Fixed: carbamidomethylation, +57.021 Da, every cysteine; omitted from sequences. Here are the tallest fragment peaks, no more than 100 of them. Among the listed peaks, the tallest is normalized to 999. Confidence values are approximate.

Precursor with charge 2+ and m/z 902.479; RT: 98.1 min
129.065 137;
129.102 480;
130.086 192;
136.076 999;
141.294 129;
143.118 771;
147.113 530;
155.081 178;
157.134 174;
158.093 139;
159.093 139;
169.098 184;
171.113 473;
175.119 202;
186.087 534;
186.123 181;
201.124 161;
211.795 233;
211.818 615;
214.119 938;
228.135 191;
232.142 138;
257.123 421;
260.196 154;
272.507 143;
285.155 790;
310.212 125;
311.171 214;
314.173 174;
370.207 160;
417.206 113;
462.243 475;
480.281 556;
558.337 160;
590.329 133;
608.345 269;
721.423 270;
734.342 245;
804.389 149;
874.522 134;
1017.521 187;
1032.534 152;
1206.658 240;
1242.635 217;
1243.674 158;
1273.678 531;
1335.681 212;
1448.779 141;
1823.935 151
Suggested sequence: VNAALENEEIIQGYIK
Probability correct: 0.99
PTMs: none | Monoisotopic mass: 1802.9414 Da | Matched intensity: 45% | Bonds covered: 9 of 15 | Precursor neutral mass: 1802.943 Da | Stretches of unproven order: V1-N2, E6-I10, G13-Y14
Fragment ions: [(129.102, "y1-H2O+"), (130.086, "y1-NH3+"), (136.076, "Y immonium"), (147.113, "y1+"), (186.123, "a2+"), (214.119, "b2+"), (257.123, "internal-NAA"), (260.196, "y2+"), (285.155, "b3+"), (314.173, "internal-ALE"), (370.207, "internal-NAAL"), (480.281, "y4+"), (608.345, "y5+"), (721.423, "y6+"), (1335.681, "y11+"), (1448.779, "y12+")]

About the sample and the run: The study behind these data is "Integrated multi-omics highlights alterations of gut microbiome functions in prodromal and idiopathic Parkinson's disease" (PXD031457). Conditions of this sample: organism: human gut metagenome; material: feces. The proteins were cleaved with trypsin. Instrument of acquisition: Q Exactive HF.